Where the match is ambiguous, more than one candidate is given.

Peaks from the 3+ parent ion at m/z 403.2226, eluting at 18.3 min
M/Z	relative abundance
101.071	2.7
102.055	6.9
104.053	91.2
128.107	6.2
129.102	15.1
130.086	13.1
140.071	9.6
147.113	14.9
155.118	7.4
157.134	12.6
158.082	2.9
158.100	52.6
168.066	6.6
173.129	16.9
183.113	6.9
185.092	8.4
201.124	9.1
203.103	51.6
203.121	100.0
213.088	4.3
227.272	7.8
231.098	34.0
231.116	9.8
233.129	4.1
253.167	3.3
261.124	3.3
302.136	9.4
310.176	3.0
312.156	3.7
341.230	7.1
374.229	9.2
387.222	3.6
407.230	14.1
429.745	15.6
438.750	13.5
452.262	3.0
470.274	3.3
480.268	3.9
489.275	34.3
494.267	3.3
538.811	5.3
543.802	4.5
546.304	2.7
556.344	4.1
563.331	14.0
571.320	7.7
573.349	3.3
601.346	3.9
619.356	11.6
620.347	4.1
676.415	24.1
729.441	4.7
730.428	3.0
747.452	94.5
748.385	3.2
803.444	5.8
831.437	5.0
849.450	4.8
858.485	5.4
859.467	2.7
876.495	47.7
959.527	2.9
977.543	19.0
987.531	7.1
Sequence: MVTEALRPYK
Posterior probability: 99%
PTMs: none
Chemical formula: C54H90N14O15S
Calculated mass: 1206.6431 Da
Intensity explained: 78%
Bond coverage: 9 of 9
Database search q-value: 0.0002
Order not fixed by the main ion series: none
Marked peaks: {"y1+": 147.113, "y2+": 310.176, "y3+": 407.230, "y4+": 563.331, "y5+": 676.415, "y6+": 747.452, "y6++": 374.229, "y7+": 876.495, "y7++": 438.750, "y8+": 977.543, "y8++": 489.275, "y9++": 538.811, "b2+": 231.116, "y1-H2O+": 129.102, "y1-NH3+": 130.086, "y4-NH3+": 546.304, "y6-NH3+": 730.428, "y7-H2O+": 858.485, "y7-NH3+": 859.467, "y7-H2O++": 429.745, "y8-H2O+": 959.527, "y8-H2O++": 480.268, "a2+": 203.121, "int VT-CO": 173.129, "int VT-H2O": 183.113, "int VT": 201.124, "int TE-CO": 203.103, "int TE-H2O": 213.088, "int TE": 231.098, "int PY-CO": 233.129, "int PY": 261.124, "int TEA": 302.136, "int ALR": 341.230, "int EALR": 470.274, "imm E": 102.055, "imm M": 104.053}

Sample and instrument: Protease: trypsin. Peptide fragmentation: HCD.